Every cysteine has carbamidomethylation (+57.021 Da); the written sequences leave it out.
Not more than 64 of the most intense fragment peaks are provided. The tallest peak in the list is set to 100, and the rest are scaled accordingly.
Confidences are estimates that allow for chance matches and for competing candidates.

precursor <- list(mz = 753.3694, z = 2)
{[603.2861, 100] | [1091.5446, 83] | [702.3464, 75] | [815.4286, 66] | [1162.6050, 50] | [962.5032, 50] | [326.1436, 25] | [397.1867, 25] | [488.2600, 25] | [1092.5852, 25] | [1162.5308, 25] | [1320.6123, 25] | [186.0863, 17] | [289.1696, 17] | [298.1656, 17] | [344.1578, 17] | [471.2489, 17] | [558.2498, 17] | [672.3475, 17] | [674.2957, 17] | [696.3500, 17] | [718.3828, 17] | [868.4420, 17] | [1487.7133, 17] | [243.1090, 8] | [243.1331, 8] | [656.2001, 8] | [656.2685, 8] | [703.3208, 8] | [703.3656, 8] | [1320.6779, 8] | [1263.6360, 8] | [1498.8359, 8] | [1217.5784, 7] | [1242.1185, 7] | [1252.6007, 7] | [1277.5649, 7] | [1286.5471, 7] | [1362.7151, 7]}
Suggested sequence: NAGTAEFLVDAQNR
Confidence: 0.99
Elemental formula: C63H100N20O23 | Explained intensity: 65% | Backbone bonds with an ion: 11 of 13 | Neutral mass: 1504.724 Da
Assignments: {"186.09": "b2", "243.11": "b3", "326.14": "b4-H2O", "344.16": "b4", "397.19": "b5-H2O", "488.26": "y4", "603.29": "y5", "696.35": "y13++", "702.35": "y6", "815.43": "y7", "962.50": "y8", "1091.54": "y9", "1162.61": "y10", "1217.58": "b12", "1263.64": "y11", "1320.68": "y12"}

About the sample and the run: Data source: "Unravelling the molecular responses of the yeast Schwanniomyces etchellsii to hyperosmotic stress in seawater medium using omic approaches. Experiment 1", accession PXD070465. The sample: organism: Schwanniomyces etchellsii; strain: CECT 11406; material: yeast cells. For digestion, trypsin was used. Tandem mass spectra were obtained on TripleTOF 6600+.